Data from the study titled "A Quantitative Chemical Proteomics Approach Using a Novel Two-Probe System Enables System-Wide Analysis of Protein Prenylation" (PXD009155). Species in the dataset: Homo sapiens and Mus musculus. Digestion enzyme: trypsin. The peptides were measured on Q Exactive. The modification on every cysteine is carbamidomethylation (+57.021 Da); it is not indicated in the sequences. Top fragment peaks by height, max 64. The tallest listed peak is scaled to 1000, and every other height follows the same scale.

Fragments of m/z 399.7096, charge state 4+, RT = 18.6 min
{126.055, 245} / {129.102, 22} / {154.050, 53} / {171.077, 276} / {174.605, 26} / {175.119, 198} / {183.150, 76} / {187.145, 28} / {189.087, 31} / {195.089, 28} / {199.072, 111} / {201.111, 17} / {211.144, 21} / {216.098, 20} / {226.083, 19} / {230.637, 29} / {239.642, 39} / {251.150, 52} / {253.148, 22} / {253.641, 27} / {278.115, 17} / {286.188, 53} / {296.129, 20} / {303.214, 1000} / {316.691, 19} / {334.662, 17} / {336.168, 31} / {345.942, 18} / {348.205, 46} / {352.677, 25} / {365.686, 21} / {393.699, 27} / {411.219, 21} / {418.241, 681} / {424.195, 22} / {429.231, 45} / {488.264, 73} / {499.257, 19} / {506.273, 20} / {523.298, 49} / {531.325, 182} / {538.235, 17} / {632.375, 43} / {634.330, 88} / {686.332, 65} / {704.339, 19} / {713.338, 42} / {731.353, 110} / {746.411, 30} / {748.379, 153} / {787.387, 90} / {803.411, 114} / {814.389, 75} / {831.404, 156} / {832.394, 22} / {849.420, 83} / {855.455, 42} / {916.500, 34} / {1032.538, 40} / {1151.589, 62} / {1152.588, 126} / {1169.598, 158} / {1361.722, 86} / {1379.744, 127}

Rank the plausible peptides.
* ESPLHGTQNTIN(deam)KR - firm, 99%

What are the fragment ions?
| m/z | ion |
|---|---|
| 175.119 | y1 |
| 303.214 | y2 |
| 418.241 | y3 |
| 531.325 | y4 |
| 632.375 | y5 |
| 316.691 | y5^2+ |
| 746.411 | y6 |
| 488.264 | y8^2+ |
| 1032.538 | y9 |
| 1169.598 | y10 |
| 1379.744 | y12 |
| 286.188 | y2-NH3 |
| 201.111 | y3-NH3^2+ |
| 429.231 | y7-NH3^2+ |
| 1151.589 | y10-H2O |
| 1152.588 | y10-NH3 |
| 1361.722 | y12-H2O |
| 199.072 | b2-H2O |
| 296.129 | b3-H2O |
| 704.339 | b7-H2O |
| 352.677 | b7-H2O^2+ |
| 832.394 | b8-H2O |
| 189.087 | a2 |
| 183.150 | int PL-CO |
| 195.089 | int HG |
| 211.144 | int PL |
| 216.098 | int NT |
| 251.150 | int LH |
| 348.205 | int PLH |
| 424.195 | int HGTQ |
| 506.273 | int PLHGT |
| 634.330 | int PLHGTQ |

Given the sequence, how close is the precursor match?
Theoretical m/z = 399.7089, thus error = +1.9 ppm.